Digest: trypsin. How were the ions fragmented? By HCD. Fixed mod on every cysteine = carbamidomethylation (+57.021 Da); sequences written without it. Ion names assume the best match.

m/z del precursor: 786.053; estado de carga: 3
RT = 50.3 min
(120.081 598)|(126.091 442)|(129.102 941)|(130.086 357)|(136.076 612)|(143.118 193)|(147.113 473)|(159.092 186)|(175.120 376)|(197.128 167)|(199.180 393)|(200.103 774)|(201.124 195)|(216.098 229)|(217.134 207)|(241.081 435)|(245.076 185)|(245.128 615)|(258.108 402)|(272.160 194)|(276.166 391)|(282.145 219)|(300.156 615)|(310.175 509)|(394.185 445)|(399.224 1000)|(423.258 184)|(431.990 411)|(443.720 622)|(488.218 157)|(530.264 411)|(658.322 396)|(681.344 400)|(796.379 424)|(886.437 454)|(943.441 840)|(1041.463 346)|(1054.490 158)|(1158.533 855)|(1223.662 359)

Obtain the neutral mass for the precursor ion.
From (m/z − 1.00728) × 3 we get 2355.137 Da.

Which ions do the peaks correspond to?
y1 +K (147.11); y2 +Y (310.18); y3 +L (423.26); y5 +EE (681.34); y6 +D (796.38); y7 +F (943.44); y9 +SQ (1158.53); b2 +[Acetyl]-KE (300.16); b3 +V (399.22); b4 +M (530.26); b5 +Q (658.32); b6++ +E (394.19); b7 +V (886.44); b7++ (443.72); y1-H2O (129.10); y1-NH3 (130.09); b2-H2O (282.15); a1 (143.12); a2 (272.16); int AQ (200.10); int LS (201.12); int SQ (216.10); int DE (245.08); int QE (258.11); int EVMQ (488.22); Imm-F (120.08); Imm-Y (136.08)

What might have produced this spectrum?
[Acetyl]-KEVMQEVAQLSQFDEELYK (secure)

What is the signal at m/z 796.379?
The identity of the m/z 796.379 peak is y6: the last 6 residues (DEELYK), charge 1+.

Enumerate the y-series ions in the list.
y1, y2, y3, y5, y6, y7 and y9.

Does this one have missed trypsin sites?
Count: 1. Location: after K1.